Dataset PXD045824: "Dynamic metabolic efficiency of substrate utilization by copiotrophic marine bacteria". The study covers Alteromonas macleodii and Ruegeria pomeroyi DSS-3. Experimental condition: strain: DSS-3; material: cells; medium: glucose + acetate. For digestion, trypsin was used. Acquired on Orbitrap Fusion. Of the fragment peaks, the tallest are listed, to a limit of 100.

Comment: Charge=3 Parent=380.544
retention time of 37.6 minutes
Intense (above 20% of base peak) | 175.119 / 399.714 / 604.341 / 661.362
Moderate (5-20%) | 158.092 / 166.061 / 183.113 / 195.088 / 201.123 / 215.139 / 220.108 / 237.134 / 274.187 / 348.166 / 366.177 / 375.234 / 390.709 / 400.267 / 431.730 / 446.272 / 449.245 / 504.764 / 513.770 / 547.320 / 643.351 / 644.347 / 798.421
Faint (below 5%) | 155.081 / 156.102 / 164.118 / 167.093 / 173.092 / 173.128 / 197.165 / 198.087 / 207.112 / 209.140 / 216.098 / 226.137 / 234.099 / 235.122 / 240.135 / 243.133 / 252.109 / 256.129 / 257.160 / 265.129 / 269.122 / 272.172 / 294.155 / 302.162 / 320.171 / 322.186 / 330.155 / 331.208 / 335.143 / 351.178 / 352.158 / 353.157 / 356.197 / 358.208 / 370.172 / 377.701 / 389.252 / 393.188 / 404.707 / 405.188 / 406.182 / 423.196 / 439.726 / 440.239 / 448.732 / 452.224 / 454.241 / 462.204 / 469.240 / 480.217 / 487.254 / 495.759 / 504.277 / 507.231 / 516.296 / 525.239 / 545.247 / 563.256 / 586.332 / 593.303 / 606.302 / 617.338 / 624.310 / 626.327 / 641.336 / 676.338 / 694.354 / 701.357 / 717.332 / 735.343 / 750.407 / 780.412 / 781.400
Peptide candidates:
1) IEVHGGTATVR 99%
Formula: C48H82N16O16 | Protein match: UDP-N-acetylglucosamine 1-carboxyvinyltransferase (murA, Q5LL90) | Location: 348-358 | Organism: Ruegeria pomeroyi | Measured neutral mass: 1138.610 Da | Order not fixed by the main ion series: none
Fragment annotation: 155.081 is int(TA-18), 158.092 is y1-17, 167.093 is int(HG-28), 173.092 is int(TA), 173.128 is int(TV-28), 175.119 is y1, 183.113 is int(TV-18), 195.088 is int(HG), 198.087 is int(GGT-18), 201.123 is int(TV), 209.140 is int(VH-28), 215.139 is a2, 216.098 is int(GGT), 237.134 is int(VH), 240.135 is b4^2, 243.133 is b2, 252.109 is int(HGG), 257.160 is y2-17, 274.187 is y2, 294.155 is int(VHG), 348.166 is int(EVH-18), 351.178 is int(VHGG), 353.157 is int(HGGT), 358.208 is y3-17, 366.177 is int(EVH), 375.234 is y3, 390.709 is y8-18^2, 399.714 is y8^2, 423.196 is int(EVHG), 440.239 is y9-18^2, 446.272 is y4, 449.245 is y9^2, 504.764 is y10-18^2, 513.770 is y10^2, 547.320 is y5, 586.332 is y6-18, 593.303 is b6, 604.341 is y6, 643.351 is y7-18, 661.362 is y7, 676.338 is b7-18, 694.354 is b7, 780.412 is y8-18, 781.400 is y8-17, 798.421 is y8